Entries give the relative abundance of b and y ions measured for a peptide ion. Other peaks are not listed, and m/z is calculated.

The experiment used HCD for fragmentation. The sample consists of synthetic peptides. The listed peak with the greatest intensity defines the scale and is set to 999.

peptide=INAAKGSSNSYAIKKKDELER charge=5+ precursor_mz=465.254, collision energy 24
<peaks>
175.119 / 292 [y1]
228.134 / 393 [b2]
273.648 / 49 [y4^2+]
299.171 / 93 [b3]
386.900 / 53 [y9^3+]
395.209 / 41 [y6^2+]
410.579 / 108 [y10^3+]
417.246 / 65 [y3]
459.256 / 301 [y7^2+]
493.944 / 242 [y12^3+]
523.304 / 368 [y8^2+]
531.958 / 153 [y13^3+]
546.288 / 415 [y4]
560.969 / 193 [y14^3+]
579.846 / 341 [y9^2+]
589.979 / 105 [y15^3+]
608.987 / 756 [y16^3+]
615.364 / 999 [y10^2+]
651.685 / 221 [y17^3+]
661.315 / 127 [y5]
675.364 / 328 [y18^3+]
696.896 / 290 [y11^2+]
699.043 / 147 [y19^3+]
740.412 / 152 [y12^2+]
</peaks>

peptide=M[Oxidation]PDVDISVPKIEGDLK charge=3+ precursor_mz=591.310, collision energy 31
<peaks>
147.113 / 324 [y1]
245.095 / 112 [b2]
260.197 / 999 [y2]
360.122 / 58 [b3]
401.737 / 19 [y7^2+]
432.245 / 98 [y4]
450.263 / 844 [y8^2+]
459.191 / 113 [b4]
499.798 / 67 [y9^2+]
543.314 / 140 [y10^2+]
561.288 / 151 [y5]
574.218 / 106 [b5]
599.856 / 223 [y11^2+]
606.321 / 52 [b11^2+]
657.369 / 248 [y12^2+]
674.372 / 292 [y6]
687.302 / 102 [b6]
706.903 / 131 [y13^2+]
756.866 / 103 [b14^2+]
764.417 / 214 [y14^2+]
774.334 / 102 [b7]
802.467 / 114 [y7]
812.943 / 323 [y15^2+]
873.402 / 23 [b8]
899.520 / 764 [y8]
998.588 / 26 [y9]
1085.620 / 102 [y10]
1313.731 / 25 [y12]
</peaks>

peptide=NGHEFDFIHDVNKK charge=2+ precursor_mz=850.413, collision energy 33
<peaks>
147.113 / 825 [y1]
309.131 / 999 [b3]
438.173 / 599 [b4]
488.319 / 351 [y4]
606.757 / 449 [b10^2+]
740.405 / 482 [y6]
764.881 / 901 [y12^2+]
1000.557 / 429 [y8]
1212.507 / 423 [b10]
1262.653 / 699 [y10]
1391.695 / 514 [y11]
</peaks>

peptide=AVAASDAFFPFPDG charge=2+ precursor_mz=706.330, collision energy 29
<peaks>
171.113 / 82 [b2]
191.066 / 14 [y2]
242.150 / 89 [b3]
288.119 / 999 [y3]
313.187 / 34 [b4]
400.219 / 9 [b5]
435.187 / 53 [y4]
515.246 / 22 [b6]
532.240 / 206 [y5]
586.283 / 42 [b7]
679.309 / 110 [y6]
733.352 / 78 [b8]
826.377 / 5 [y7]
880.420 / 67 [b9]
977.473 / 23 [b10]
1124.541 / 26 [b11]
</peaks>

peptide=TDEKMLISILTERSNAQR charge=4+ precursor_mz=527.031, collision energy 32
<peaks>
175.119 / 161 [y1]
217.082 / 66 [b2]
303.178 / 11 [y2]
346.124 / 18 [b3]
358.860 / 11 [y9^3+]
366.199 / 48 [y6^2+]
374.215 / 13 [y3]
416.218 / 14 [b7^2+]
430.720 / 80 [y7^2+]
459.734 / 23 [b8^2+]
474.219 / 32 [b4]
481.244 / 638 [y8^2+]
488.258 / 11 [y4]
537.786 / 999 [y9^2+]
587.333 / 27 [y15^3+]
594.328 / 289 [y10^2+]
605.260 / 67 [b5]
623.342 / 16 [b11^2+]
630.347 / 27 [y16^3+]
637.844 / 916 [y11^2+]
668.690 / 20 [y17^3+]
694.386 / 144 [y12^2+]
718.344 / 207 [b6]
731.391 / 16 [y6]
750.928 / 52 [y13^2+]
816.448 / 52 [y14^2+]
831.428 / 43 [b7]
918.460 / 64 [b8]
1031.544 / 23 [b9]
</peaks>

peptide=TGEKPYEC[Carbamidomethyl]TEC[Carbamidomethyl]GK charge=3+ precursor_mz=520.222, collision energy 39
<peaks>
147.113 / 277 [y1]
159.076 / 453 [b2]
204.134 / 343 [y2]
288.119 / 102 [b3]
364.165 / 999 [y3]
416.214 / 83 [b4]
493.208 / 368 [y4]
572.226 / 182 [y9^2+]
594.255 / 424 [y5]
636.273 / 130 [y10^2+]
676.330 / 183 [b6]
729.305 / 78 [y12^2+]
754.286 / 384 [y6]
805.373 / 92 [b7]
883.328 / 238 [y7]
1046.392 / 111 [y8]
1143.445 / 600 [y9]
</peaks>

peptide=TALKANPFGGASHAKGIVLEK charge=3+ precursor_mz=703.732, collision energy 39
<peaks>
147.113 / 692 [y1]
173.092 / 999 [b2]
276.155 / 454 [y2]
286.176 / 141 [b3]
389.239 / 389 [y3]
414.271 / 77 [b4]
485.308 / 301 [b5]
488.308 / 215 [y4]
497.806 / 64 [y9^2+]
599.351 / 390 [b6]
605.351 / 43 [y12^2+]
633.862 / 128 [y13^2+]
658.413 / 236 [y6]
754.902 / 48 [b16^2+]
755.922 / 318 [y15^2+]
786.508 / 210 [y7]
857.545 / 183 [y8]
994.604 / 75 [y9]
1081.636 / 91 [y10]
1209.695 / 66 [y12]
1266.716 / 181 [y13]
1413.785 / 62 [y14]
1510.838 / 37 [y15]
</peaks>

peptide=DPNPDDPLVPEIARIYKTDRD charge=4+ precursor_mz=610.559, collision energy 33
<peaks>
134.045 / 54 [y1]
213.087 / 37 [b2]
290.146 / 38 [y2]
327.130 / 25 [b3]
492.932 / 287 [y12^3+]
506.221 / 14 [y4]
539.210 / 31 [b5]
563.649 / 13 [y14^3+]
569.304 / 19 [y9^2+]
625.846 / 99 [y10^2+]
654.237 / 106 [b6]
690.367 / 94 [y11^2+]
705.036 / 21 [y18^3+]
738.894 / 999 [y12^2+]
751.289 / 75 [b7]
788.428 / 65 [y13^2+]
864.373 / 132 [b8]
893.497 / 40 [y15^2+]
951.010 / 16 [y16^2+]
963.442 / 32 [b9]
1008.523 / 23 [y17^2+]
</peaks>

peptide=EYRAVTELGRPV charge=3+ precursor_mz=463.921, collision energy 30
<peaks>
118.086 / 95 [y1]
215.139 / 268 [y2]
271.176 / 64 [y5^2+]
371.240 / 38 [y3]
428.262 / 999 [y4]
449.214 / 36 [b3]
520.251 / 68 [b4]
541.346 / 720 [y5]
549.325 / 39 [y10^2+]
619.320 / 182 [b5]
670.388 / 267 [y6]
720.367 / 98 [b6]
771.436 / 197 [y7]
849.410 / 272 [b7]
</peaks>

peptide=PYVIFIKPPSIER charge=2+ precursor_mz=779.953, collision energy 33
<peaks>
175.119 / 153 [y1]
261.123 / 702 [b2]
360.192 / 730 [b3]
473.276 / 220 [b4]
543.819 / 55 [y9^2+]
600.361 / 53 [y10^2+]
601.330 / 64 [y5]
620.344 / 277 [b5]
649.895 / 42 [y11^2+]
698.383 / 999 [y6]
731.427 / 43 [y12^2+]
733.428 / 59 [b6]
826.478 / 416 [y7]
939.562 / 347 [y8]
1086.631 / 471 [y9]
1199.715 / 162 [y10]
1298.783 / 74 [y11]
</peaks>

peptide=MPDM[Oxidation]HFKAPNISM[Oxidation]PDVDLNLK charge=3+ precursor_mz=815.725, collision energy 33
<peaks>
147.113 / 256 [y1]
244.166 / 99 [y4^2+]
260.197 / 152 [y2]
344.127 / 44 [b3]
374.240 / 141 [y3]
457.253 / 148 [y8^2+]
487.324 / 205 [y4]
536.241 / 54 [b9^2+]
593.263 / 126 [b10^2+]
602.351 / 152 [y5]
649.805 / 40 [b11^2+]
701.419 / 145 [y6]
775.290 / 65 [b6]
903.385 / 56 [b7]
913.499 / 999 [y8]
974.422 / 77 [b8]
1060.534 / 158 [y9]
1147.566 / 181 [y10]
</peaks>

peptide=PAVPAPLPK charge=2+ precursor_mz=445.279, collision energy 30
<peaks>
147.113 / 90 [y1]
169.097 / 999 [b2]
244.166 / 335 [y2]
268.166 / 294 [b3]
311.700 / 52 [y6^2+]
357.250 / 11 [y3]
361.234 / 15 [y7^2+]
365.218 / 16 [b4]
436.255 / 59 [b5]
454.302 / 245 [y4]
525.340 / 57 [y5]
533.308 / 14 [b6]
622.392 / 877 [y6]
646.392 / 35 [b7]
721.461 / 175 [y7]
792.498 / 138 [y8]
</peaks>